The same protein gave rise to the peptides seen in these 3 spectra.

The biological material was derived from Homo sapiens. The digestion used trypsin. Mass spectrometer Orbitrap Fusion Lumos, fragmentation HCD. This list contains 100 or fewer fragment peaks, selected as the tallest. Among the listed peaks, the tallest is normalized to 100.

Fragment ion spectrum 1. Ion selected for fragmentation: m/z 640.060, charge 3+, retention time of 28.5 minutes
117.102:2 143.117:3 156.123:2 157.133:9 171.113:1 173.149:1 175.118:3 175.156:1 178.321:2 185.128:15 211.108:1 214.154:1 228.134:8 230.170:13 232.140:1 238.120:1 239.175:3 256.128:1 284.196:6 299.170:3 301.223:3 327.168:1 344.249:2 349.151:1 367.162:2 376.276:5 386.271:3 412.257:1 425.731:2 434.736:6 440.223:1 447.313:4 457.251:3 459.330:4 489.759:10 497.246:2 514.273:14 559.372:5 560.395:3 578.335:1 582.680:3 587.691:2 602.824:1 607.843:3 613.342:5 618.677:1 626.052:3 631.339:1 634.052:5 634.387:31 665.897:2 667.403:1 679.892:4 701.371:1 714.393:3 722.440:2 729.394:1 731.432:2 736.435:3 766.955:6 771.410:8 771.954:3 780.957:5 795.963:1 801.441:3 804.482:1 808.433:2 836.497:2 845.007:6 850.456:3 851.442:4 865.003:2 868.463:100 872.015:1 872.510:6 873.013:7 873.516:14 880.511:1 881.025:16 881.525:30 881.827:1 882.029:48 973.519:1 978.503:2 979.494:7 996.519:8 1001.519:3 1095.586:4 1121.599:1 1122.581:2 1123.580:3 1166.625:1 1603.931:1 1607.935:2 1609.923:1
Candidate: (+229.16)-RAQSEAEK(+229.16)LAK(+229.16) (very strong)
Fragment ions: whole tag = 230.170; y1 = 376.276; b1 = 386.271; y2 = 447.313; y4++ = 459.330; y6++ = 559.372; y3 = 560.395; parent-H2O+++ = 634.052; parent-NH3+++ = 634.387; y8++ = 667.403; b8++ = 679.892; y9++ = 731.432; b9++ = 736.435; y10++ = 766.955; b10++ = 771.954; b5 = 801.441; a7 = 973.519; b7 = 1001.519

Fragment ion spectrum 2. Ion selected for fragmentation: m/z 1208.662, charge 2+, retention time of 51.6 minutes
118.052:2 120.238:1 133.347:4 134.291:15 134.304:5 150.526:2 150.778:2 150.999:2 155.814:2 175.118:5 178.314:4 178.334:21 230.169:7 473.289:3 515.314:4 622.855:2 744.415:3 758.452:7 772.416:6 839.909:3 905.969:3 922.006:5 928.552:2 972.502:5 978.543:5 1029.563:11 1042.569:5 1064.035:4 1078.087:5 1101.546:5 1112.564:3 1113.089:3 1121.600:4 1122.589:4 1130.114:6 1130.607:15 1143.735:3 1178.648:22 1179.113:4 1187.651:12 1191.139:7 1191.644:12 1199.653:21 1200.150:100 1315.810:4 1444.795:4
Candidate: (+229.16)-ERQEAEEAK(+229.16)EALLQASR (very strong)
Fragment ions: y1 = 175.118; whole tag = 230.169; b2 = 515.314; a4 = 744.415; y7 = 758.452; b4 = 772.416; b12++ = 922.006; b6 = 972.502; b13++ = 978.543; y16++ = 1029.563; b14++ = 1042.569; b15++ = 1078.087; b7 = 1101.546; b16-NH3++ = 1113.089; b16++ = 1121.600; parent-H2O++ = 1199.653; parent-NH3++ = 1200.150; y10 = 1315.810

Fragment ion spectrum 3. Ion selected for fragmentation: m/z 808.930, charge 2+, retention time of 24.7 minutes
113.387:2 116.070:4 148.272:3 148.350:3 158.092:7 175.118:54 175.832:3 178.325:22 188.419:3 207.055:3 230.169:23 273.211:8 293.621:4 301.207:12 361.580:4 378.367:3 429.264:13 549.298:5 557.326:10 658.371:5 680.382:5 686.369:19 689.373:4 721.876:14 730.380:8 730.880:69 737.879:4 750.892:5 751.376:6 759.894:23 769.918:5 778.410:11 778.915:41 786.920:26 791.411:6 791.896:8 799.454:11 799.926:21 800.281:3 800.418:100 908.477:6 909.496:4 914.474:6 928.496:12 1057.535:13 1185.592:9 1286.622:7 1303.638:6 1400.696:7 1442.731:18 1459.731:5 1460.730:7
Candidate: (+229.16)-AQQELEEQTRR (very strong)
Fragment ions: y1-NH3 = 158.092; y1 = 175.118; whole tag = 230.169; a1 = 273.211; b1 = 301.207; b2 = 429.264; b3 = 557.326; a4 = 658.371; b4 = 686.369; y5 = 689.373; b10++ = 721.876; b5 = 799.454; parent-H2O++ = 799.926; parent-NH3++ = 800.418; y7-NH3 = 914.474; b6 = 928.496; b7 = 1057.535; b8 = 1185.592; b9 = 1286.622; b10 = 1442.731

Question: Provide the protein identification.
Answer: Moesin (MSN, P26038).

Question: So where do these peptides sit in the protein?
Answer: AQQELEEQTRR (361-371), RAQSEAEKLAK (381-391), ERQEAEEAKEALLQASR (392-408).

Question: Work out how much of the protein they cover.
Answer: Residue count: 39 covered of 577 total (7%).